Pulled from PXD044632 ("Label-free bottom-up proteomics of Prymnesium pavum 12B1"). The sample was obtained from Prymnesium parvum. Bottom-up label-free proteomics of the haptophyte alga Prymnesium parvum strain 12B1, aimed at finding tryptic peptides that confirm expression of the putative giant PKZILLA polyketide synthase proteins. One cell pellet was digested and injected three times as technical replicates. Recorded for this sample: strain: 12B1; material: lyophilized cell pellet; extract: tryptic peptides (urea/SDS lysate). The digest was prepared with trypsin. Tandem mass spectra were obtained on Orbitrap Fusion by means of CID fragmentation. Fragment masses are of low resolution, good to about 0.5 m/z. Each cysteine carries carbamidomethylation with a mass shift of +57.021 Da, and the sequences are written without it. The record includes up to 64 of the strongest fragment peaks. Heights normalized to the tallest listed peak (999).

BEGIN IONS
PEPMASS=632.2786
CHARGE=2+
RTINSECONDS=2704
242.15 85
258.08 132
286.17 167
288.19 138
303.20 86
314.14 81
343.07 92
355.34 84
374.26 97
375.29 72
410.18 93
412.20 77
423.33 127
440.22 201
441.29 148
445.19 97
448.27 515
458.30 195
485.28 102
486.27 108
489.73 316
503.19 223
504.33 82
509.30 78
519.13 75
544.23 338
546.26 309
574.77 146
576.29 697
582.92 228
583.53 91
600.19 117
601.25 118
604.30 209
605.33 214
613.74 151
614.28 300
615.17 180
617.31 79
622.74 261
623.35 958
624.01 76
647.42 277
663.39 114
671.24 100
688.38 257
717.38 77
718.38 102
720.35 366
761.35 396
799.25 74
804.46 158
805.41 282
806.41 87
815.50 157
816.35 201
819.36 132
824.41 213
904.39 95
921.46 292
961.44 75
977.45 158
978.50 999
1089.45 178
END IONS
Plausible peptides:
  DGIGCNAQCLR [99%]
Formula: C48H82N18O18S2; Explained intensity: 56%; Backbone bonds with an ion: 10 of 10; Residues whose order the peaks leave open: none
Labelled peaks:
- 978.50: y8
- 623.35: parent-H2O²⁺
- 576.29: y4
- 448.27: y3
- 761.35: y6
- 489.73: y8²⁺
- 546.26: y9²⁺
- 921.46: y7
- 647.42: y5
- 688.38: b7
- 503.19: b5
- 816.35: b8
- 1089.45: b10
- 286.17: b3
- 574.77: y10²⁺
- 288.19: y2
- 258.08: a3
- 600.19: b6-NH3
- 485.28: b5-H2O
- 671.24: b7-NH3
- 904.39: y7-NH3
- 343.07: b4
- 504.33: b5 13C
- 617.31: b6
- 624.01: parent-NH3²⁺
- 961.44: y8-NH3
- 799.25: b8-NH3